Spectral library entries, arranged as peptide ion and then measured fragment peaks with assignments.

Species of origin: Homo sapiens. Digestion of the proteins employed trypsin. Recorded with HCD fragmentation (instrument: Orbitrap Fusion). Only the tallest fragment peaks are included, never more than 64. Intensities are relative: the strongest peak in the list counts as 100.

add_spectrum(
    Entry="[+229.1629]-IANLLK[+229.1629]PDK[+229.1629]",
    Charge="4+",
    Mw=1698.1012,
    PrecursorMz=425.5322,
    data=[(230.169, 100, "whole tag"), (528.333, 74, "b3+"), (473.308, 42, "y4++"), (588.353, 42, "y3+"), (376.274, 37, "y1+"), (641.417, 28, "b4+"), (491.300, 25, "y2+"), (386.256, 24), (414.291, 23, "b2+"), (343.253, 21, "b1+"), (294.681, 17, "y3++"), (226.270, 10), (556.379, 10, "b6++"), (613.422, 10, "a4+"), (315.258, 7, "a1+"), (529.850, 7, "y5++"), (330.268, 6), (471.347, 6, "int. LK[+229.1629]"), (500.336, 6, "a3+"), (542.385, 5), (490.318, 5), (120.081, 5), (298.701, 5), (790.487, 4), (229.166, 4), (313.244, 3), (587.355, 3), (355.243, 3), (787.476, 3), (188.160, 3), (754.500, 3, "b5+"), (473.390, 3), (527.332, 3), (173.149, 2), (375.270, 2), (624.387, 2, "b4-NH3+"), (570.344, 2, "y3-H2O+"), (771.519, 2), (186.153, 2), (454.328, 2), (199.180, 2), (185.092, 2, "int. PD-CO"), (183.112, 2), (248.178, 2), (213.088, 2, "int. PD"), (547.876, 2), (226.295, 1), (596.395, 1, "b7-NH3++"), (533.880, 1), (226.247, 1), (445.258, 1), (187.631, 1), (507.633, 1), (552.951, 1)]
)
Confidence in the match: confident, 99%

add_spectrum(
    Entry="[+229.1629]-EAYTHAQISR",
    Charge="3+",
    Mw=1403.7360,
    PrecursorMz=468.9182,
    data=[(391.256, 100), (574.328, 97, "y5+"), (433.801, 87), (230.170, 77, "whole tag"), (694.358, 61, "b4+"), (430.247, 57, "b2+"), (593.311, 53, "b3+"), (447.798, 53), (503.292, 40, "y4+"), (248.180, 40), (175.118, 37, "y1+"), (136.075, 36, "Y immonium"), (483.819, 28), (676.347, 26, "b4-H2O+"), (359.206, 26, "b1+"), (483.318, 22), (200.102, 21, "int. AQ"), (565.319, 20, "a3+"), (376.278, 19), (650.339, 17), (711.376, 17, "y6+"), (623.381, 16), (158.092, 15, "y1-NH3+"), (245.124, 15, "y2-NH3+"), (377.261, 14), (226.263, 13), (362.746, 13), (459.313, 13), (375.234, 13, "y3+"), (416.215, 12, "b5++"), (262.151, 12, "y2+"), (356.199, 11, "y6++"), (348.749, 11), (181.108, 11, "int. HA-CO"), (666.365, 10, "a4+"), (406.575, 10), (369.260, 9), (331.218, 9, "a1+"), (390.759, 9), (209.103, 8, "int. HA"), (486.266, 8, "y4-NH3+"), (703.378, 8), (167.092, 7), (709.473, 7), (393.209, 7), (812.433, 7, "y7+"), (358.216, 6), (1087.616, 6), (358.902, 6), (173.149, 6), (441.301, 6), (485.279, 6, "y4-H2O+"), (214.155, 6), (280.220, 6), (515.756, 6, "b7++"), (230.197, 6), (557.305, 5, "y5-NH3+"), (402.208, 5), (451.726, 5, "b6++"), (588.340, 5), (239.113, 5, "int. TH"), (573.315, 5), (592.309, 5), (247.199, 5)]
)
Confidence in the match: confident, 99%

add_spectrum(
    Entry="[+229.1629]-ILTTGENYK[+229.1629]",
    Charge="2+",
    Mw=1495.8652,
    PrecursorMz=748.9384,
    data=[(230.169, 100, "whole tag"), (343.253, 38, "b1+"), (315.259, 28, "a1+"), (1342.752, 22), (376.274, 20, "y1+"), (1341.749, 20), (456.337, 19, "b2+"), (1154.623, 19, "y8+"), (1041.536, 17, "y7+"), (1339.751, 15), (839.446, 13, "y5+"), (1338.744, 13), (940.491, 12, "y6+"), (557.386, 12, "b3+"), (653.385, 11, "y3+"), (539.337, 10, "y2+"), (175.119, 9), (958.535, 8, "b7+"), (248.180, 8), (844.498, 8, "b6+"), (173.150, 6), (136.075, 6, "Y immonium"), (1324.722, 6), (186.153, 6), (658.436, 6, "b4+"), (740.433, 5, "prec-NH3++"), (1267.688, 5), (739.938, 5, "prec-H2O++"), (635.342, 5), (120.080, 5), (226.283, 5), (601.323, 5), (188.160, 5), (715.447, 4, "b5+"), (229.166, 4), (1121.601, 4, "b8+"), (342.269, 4), (1268.708, 4), (428.342, 4, "a2+"), (175.156, 4), (1323.725, 4), (682.876, 4), (266.151, 3), (1139.601, 3), (782.416, 3, "y4+"), (1322.734, 3), (1321.717, 3), (731.409, 3), (607.342, 3), (727.423, 3), (816.496, 3, "a6+"), (997.517, 3), (506.298, 3), (331.215, 3), (726.920, 3), (740.920, 3), (473.328, 3), (529.388, 2, "a3+"), (294.142, 2), (155.081, 2), (513.364, 2), (677.422, 2), (640.422, 2, "b4-H2O+"), (704.379, 2)]
)
Confidence in the match: confident, 99%

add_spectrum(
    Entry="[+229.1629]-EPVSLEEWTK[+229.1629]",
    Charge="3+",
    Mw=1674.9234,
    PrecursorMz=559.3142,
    data=[(159.091, 100, "W immonium"), (477.322, 99, "y2+"), (376.275, 93, "y1+"), (230.170, 76, "whole tag"), (642.364, 71, "b4+"), (359.211, 50, "b1+"), (624.354, 46, "b4-H2O+"), (555.334, 34, "b3+"), (663.400, 32, "y3+"), (884.485, 28, "b6+"), (755.450, 24, "b5+"), (226.280, 20), (120.081, 19), (1013.531, 17, "b7+"), (136.075, 16), (456.262, 16, "b2+"), (331.215, 15, "a1+"), (727.455, 14, "a5+"), (792.444, 13, "y4+"), (248.181, 13), (534.343, 12), (227.103, 12), (614.371, 11, "a4+"), (175.119, 11), (527.337, 11, "a3+"), (355.162, 11), (132.080, 10), (664.394, 10), (173.128, 9, "int. SL-CO"), (343.255, 9), (243.133, 8, "int. LE"), (433.298, 8), (197.128, 8, "int. PV"), (231.097, 8, "int. EE-CO"), (708.423, 8), (807.495, 7), (201.123, 7, "int. SL"), (315.260, 7), (774.432, 7, "y4-H2O+"), (645.386, 7, "y3-H2O+"), (375.272, 7), (226.250, 6), (489.358, 6), (175.155, 6), (199.108, 6), (264.173, 6), (856.503, 6), (580.362, 6), (171.093, 5), (323.692, 5, "y3-NH3++"), (270.122, 5), (434.296, 5), (459.312, 5, "y2-H2O+"), (170.060, 5), (312.681, 5), (188.159, 5), (169.133, 5, "int. PV-CO"), (241.080, 5, "int. EE-H2O"), (213.088, 5), (571.374, 5), (259.091, 5, "int. EE"), (737.441, 5, "b5-H2O+"), (689.390, 5), (446.246, 5)]
)
Confidence in the match: confident, 99%